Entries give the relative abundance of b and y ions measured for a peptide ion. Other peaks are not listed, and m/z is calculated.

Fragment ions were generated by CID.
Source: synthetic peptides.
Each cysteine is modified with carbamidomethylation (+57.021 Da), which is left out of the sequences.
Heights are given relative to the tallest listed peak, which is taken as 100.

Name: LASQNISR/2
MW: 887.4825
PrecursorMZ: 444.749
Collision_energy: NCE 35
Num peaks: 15
175.119 4 y1
185.128 25 b2
262.151 21 y2
272.160 5 b3
352.688 50 y6^2
375.235 9 y3
388.206 7 y7^2
400.219 4 b4
489.278 27 y4
514.262 3 b5
617.337 10 y5
627.346 5 b6
704.369 100 y6
714.378 2 b7
775.406 13 y7

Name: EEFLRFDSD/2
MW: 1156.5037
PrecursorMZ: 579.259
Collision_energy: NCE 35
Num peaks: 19
221.077 36 y2
259.092 9 b2
320.140 2 y5^2
336.104 9 y3
406.161 9 b3
411.711 2 b6^2
450.217 30 y7^2
469.224 4 b7^2
483.172 40 y4
512.740 100 b8^2
514.738 13 y8^2
519.245 13 b4
639.273 100 y5
675.346 13 b5
752.357 32 y6
822.414 6 b6
899.426 34 y7
937.441 21 b7
1024.473 2 b8

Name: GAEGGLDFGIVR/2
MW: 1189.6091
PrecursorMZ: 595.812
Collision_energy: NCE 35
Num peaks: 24
175.119 6 y1
258.108 8 b3
274.187 39 y2
315.130 6 b4
353.698 4 y6^2
372.151 7 b5
387.271 14 y3
410.240 3 y7^2
438.751 3 y8^2
444.293 54 y4
467.261 22 y9^2
485.235 29 b6
531.783 53 y10^2
567.301 4 y11^2
591.361 25 y5
706.388 100 y6
747.331 23 b8
804.352 7 b9
819.472 28 y7
876.494 37 y8
917.436 25 b10
933.515 67 y9
1016.505 14 b11
1062.558 4 y10

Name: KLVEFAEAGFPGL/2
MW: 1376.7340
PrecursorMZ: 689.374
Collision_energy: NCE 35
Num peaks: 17
286.176 50 y3
341.255 2 b3
433.245 4 y4
470.297 3 b4
490.266 3 y5
546.790 2 b10^2
561.303 7 y6
595.316 5 b11^2
617.366 7 b5
623.827 4 b12^2
761.383 5 y8
817.445 12 b7
888.483 10 b8
908.451 4 y9
945.504 5 b9
1037.494 3 y10
1092.572 100 b10

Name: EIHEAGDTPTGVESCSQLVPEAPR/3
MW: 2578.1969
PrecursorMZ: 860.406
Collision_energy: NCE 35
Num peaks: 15
272.172 2 y2
343.209 3 y3
569.304 100 y5
668.373 12 y6
752.321 1 b7
781.457 4 y7
792.336 1 b15^2
835.852 2 b16^2
899.881 4 b17^2
950.421 1 b9
956.423 16 b18^2
1005.957 96 b19^2
1054.484 1 b20^2
1119.005 3 b21^2
1154.524 7 b22^2

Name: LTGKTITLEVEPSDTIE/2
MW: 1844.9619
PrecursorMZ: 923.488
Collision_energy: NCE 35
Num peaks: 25
400.255 1 b4
501.303 3 b5
614.387 15 b6
661.304 80 y6
715.435 9 b7
742.896 5 b14^2
790.346 38 y7
793.420 12 b15^2
816.422 7 y15^2
828.519 39 b8
849.962 26 b16^2
866.946 2 y16^2
889.415 10 y8
957.562 17 b9
1018.458 29 y9
1056.630 62 b10
1131.542 9 y10
1185.672 100 b11
1232.589 12 y11
1282.725 2 b12
1345.673 2 y12
1369.757 2 b13
1446.721 1 y13
1484.784 5 b14
1585.832 3 b15

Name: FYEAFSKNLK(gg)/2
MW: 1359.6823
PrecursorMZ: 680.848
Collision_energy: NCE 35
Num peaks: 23
261.156 51 y1
311.139 47 b2
374.240 15 y2
425.743 2 y6^2
440.182 30 b3
461.261 1 y7^2
488.283 17 y3
494.232 1 b8^2
511.219 35 b4
525.783 19 y8^2
550.774 2 b9^2
607.314 14 y9^2
616.378 32 y4
658.287 32 b5
703.410 100 y5
745.319 12 b6
850.478 90 y6
873.414 9 b7
921.515 67 y7
987.457 15 b8
1050.558 53 y8
1100.541 76 b9
1213.621 3 y9

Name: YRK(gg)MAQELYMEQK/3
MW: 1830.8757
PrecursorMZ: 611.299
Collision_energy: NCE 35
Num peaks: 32
275.171 9 y2
320.172 5 b2
347.179 3 b4^2
349.663 2 y5^2
382.697 12 b5^2
404.214 8 y3
406.205 5 y6^2
446.727 27 b6^2
470.726 3 y7^2
511.248 44 b7^2
534.755 3 y8^2
535.254 33 y4
562.310 4 b3
567.790 100 b8^2
570.274 5 y9^2
635.794 2 y10^2
649.322 29 b9^2
693.350 8 b4
698.318 85 y5
714.842 19 b10^2
756.863 2 y11^2
764.387 14 b5
779.363 25 b11^2
811.402 37 y6
834.913 4 y12^2
843.392 16 b12^2
892.446 6 b6
940.444 26 y7
1021.488 3 b7
1068.503 5 y8
1134.572 1 b8
1139.540 1 y9